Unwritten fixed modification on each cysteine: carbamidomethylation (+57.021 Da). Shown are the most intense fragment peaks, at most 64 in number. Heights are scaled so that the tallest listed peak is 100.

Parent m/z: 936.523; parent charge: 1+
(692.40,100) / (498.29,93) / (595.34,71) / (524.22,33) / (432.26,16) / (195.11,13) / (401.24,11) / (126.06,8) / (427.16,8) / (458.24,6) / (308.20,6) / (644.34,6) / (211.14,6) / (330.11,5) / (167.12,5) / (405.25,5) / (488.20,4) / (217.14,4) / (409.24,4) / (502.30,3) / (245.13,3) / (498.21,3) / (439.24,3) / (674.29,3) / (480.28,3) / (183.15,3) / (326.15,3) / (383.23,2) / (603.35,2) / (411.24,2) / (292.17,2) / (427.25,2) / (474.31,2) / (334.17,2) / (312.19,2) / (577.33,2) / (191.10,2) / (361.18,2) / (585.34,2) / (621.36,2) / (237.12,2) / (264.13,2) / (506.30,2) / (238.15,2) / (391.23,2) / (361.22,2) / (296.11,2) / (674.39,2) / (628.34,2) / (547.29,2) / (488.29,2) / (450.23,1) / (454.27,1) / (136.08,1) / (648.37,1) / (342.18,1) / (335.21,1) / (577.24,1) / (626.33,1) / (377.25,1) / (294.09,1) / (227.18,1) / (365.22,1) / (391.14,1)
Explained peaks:
- 191.10: y2
- 401.24: y4
- 498.29: y5
- 595.34: y6
- 692.40: y7
- 245.13: b2
- 342.18: b3
- 439.24: b4
- 383.23: y4-H2O
- 480.28: y5-H2O
- 577.33: y6-H2O
- 674.39: y7-H2O
- 217.14: a2
- 411.24: a4
- 167.12: internal PP-CO
- 183.15: internal LP-CO
- 195.11: internal PP
- 211.14: internal LP
- 292.17: internal PPP
- 308.20: internal LPP
- 312.19: internal PLT
- 405.25: internal LPPP
- 409.24: internal PPLT
- 502.30: internal PPPPL
- 506.30: internal PPPLT
- 603.35: internal PPPPLT
Likeliest peptide: MLPPPPLTA
How sure: 99%
Lower-ranked matches: none in contention
Mods: none; Bond coverage: 5 of 8; Source protein: DNA ligase 1 (LIG1, P18858); Position in protein: 393-401

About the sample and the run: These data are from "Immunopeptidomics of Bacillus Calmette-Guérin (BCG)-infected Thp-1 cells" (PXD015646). Sample conditions: organism: Homo sapiens infected with Mycobacterium bovis BCG; strain: THP-1; material: macrophage-like cells (PMA-differentiated); treatment: infection with BCG-GFP; extract: HLA class I-bound peptides (W6/32 immunoprecipitation); fraction: pooled odd HPLC fractions. A protease was not used on the sample before the peptides were measured. Tandem mass spectra were obtained on Orbitrap Fusion Lumos.